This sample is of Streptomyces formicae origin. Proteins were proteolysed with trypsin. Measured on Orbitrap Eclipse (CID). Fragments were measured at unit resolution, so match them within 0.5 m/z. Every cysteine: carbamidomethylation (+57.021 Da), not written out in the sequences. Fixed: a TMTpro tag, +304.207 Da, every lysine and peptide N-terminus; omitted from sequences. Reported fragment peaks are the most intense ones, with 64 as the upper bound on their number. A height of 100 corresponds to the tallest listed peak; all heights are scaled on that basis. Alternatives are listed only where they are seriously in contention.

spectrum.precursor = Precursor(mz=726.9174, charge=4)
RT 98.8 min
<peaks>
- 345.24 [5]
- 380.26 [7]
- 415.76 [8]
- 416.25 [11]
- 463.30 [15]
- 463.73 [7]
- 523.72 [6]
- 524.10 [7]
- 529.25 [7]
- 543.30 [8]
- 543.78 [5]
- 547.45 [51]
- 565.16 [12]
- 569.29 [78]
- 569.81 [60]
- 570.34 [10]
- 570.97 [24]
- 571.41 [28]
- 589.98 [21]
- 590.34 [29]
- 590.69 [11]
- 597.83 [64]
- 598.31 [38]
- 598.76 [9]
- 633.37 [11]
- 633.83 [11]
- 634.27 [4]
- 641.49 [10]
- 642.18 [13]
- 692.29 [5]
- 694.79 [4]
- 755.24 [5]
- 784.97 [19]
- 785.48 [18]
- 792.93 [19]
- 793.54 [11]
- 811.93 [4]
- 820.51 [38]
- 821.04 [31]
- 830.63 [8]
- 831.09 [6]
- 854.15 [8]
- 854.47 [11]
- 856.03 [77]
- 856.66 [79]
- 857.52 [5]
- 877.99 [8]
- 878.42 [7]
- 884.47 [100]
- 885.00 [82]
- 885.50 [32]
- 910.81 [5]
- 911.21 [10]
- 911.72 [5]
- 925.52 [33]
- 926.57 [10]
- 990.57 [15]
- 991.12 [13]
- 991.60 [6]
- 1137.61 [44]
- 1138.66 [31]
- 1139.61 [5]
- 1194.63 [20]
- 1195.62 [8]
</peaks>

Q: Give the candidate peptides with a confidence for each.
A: LLDIAVRPVTEGAAGPDPDAILAAVR (confident)

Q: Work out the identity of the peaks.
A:
y(3) 345.24
y(4) 416.25
y(9)(2+) 463.30
y(5) 529.25
b(7)(2+) 543.30
y(11)(2+) 569.29
y(12)(2+) 597.83
y(13)(2+) 633.83
b(9)(2+) 641.49
b(12)(2+) 784.97
b(13)(2+) 820.51
b(5) 830.63
b(14)(2+) 856.03
b(15)(2+) 884.47
y(19)(2+) 910.81
y(9) 925.52
y(9)+i 926.57
b(17)(2+) 990.57
y(11) 1137.61
y(11)+i 1138.66
y(12) 1194.63
y(12)+i 1195.62